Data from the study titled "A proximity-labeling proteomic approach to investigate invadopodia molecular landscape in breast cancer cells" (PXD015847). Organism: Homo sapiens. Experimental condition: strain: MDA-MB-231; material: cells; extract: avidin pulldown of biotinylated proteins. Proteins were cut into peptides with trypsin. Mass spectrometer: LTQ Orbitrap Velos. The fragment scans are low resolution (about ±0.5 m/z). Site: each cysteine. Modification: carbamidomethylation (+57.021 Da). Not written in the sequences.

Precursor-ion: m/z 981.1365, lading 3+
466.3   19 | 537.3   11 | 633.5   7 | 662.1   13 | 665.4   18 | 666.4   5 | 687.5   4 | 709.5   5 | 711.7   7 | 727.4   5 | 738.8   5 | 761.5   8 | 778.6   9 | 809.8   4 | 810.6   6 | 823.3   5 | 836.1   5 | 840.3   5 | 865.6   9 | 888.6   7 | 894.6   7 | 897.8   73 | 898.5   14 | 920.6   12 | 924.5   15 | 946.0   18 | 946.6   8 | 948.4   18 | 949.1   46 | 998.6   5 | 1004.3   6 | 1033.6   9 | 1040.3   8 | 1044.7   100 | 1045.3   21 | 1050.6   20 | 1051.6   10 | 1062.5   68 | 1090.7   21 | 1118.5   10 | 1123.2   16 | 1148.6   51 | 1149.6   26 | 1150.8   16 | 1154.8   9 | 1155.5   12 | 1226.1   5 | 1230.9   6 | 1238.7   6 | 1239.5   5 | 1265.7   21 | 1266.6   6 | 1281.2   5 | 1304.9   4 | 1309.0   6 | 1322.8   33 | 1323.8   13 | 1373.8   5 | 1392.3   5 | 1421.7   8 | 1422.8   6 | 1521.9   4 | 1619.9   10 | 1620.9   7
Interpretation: RGS[Phospho]GSALGGPLDPQFVGPSDTSLGAAPGHR - weak / RGSGS[Phospho]ALGGPLDPQFVGPSDTSLGAAPGHR - weak
The site of the modification is ambiguous.
Protein: FYVE, RhoGEF and PH domain-containing protein 1 (FGD1, P98174)
Taxon: Homo sapiens
Peak annotations (first sequence):
897.8  y18^2+
1148.6  b12
1322.8  y14
1149.6  b12 13C
1265.7  y13
1050.6  b12-H3PO4
466.3  y4
665.4  y7
946.0  y19-H2O^2+
1323.8  y14 13C
662.1  y14^2+
920.6  b10
537.3  y5
1051.6  b12-H3PO4 13C
1118.5  b24-H3PO4^2+
1619.9  b16
1033.6  b11 or b22-H3PO4^2+
865.6  y9
778.6  y8
1421.7  y15
1620.9  b16 13C
888.6  y18-H2O^2+
633.5  y13^2+
810.6  b16^2+
709.5  b7
666.4  y7 13C
823.3  b9
1373.8  b14
1281.2  y27^2+
1521.9  b16-H3PO4
687.5  b14^2+